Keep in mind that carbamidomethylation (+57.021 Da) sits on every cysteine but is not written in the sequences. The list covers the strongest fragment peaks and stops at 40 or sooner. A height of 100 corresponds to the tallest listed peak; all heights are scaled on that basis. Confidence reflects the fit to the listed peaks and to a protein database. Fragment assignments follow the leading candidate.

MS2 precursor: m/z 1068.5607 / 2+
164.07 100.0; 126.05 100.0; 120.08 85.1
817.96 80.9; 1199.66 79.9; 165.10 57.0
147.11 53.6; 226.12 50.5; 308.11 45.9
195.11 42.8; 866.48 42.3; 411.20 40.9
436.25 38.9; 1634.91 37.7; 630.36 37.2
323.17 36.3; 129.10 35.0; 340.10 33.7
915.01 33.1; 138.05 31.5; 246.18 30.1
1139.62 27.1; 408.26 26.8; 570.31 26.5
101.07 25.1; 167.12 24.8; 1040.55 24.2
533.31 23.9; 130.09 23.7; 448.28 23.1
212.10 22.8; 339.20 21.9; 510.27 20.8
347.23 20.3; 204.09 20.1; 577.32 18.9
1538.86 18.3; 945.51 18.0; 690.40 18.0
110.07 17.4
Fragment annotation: 147.11 -> y1; 246.18 -> y2; 347.23 -> y3; 448.28 -> y4; 577.32 -> y5; 690.40 -> y6; 1199.66 -> y11; 1634.91 -> y15; 817.96 -> y15++; 866.48 -> y16++; 915.01 -> y17++; 308.11 -> b2; 129.10 -> y1-H2O; 130.09 -> y1-NH3; 323.17 -> int(PPQ); 339.20 -> int(PQI); 411.20 -> int(PNAQ); 436.25 -> int(PPQI); 510.27 -> int(PNAQV); 533.31 -> int(PPPQI); 630.36 -> int(PPPPQI); 101.07 -> imm Q; 120.08 -> imm F
Proposed peptides:
  FCPPPPQIPNAQVIETTVK (confident, 99%)
PTMs: only the fixed ones
Formula: C97H154N24O28S
Calculated monoisotopic mass: 2135.1085 Da
Mass error: -0.8 ppm
Bonds covered: 10 of 18
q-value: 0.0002
Residues the ladder does not order: F1-C2, P5-I8, P9-V13

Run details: Sample organism: Rattus norvegicus. Proteolysis was carried out with trypsin.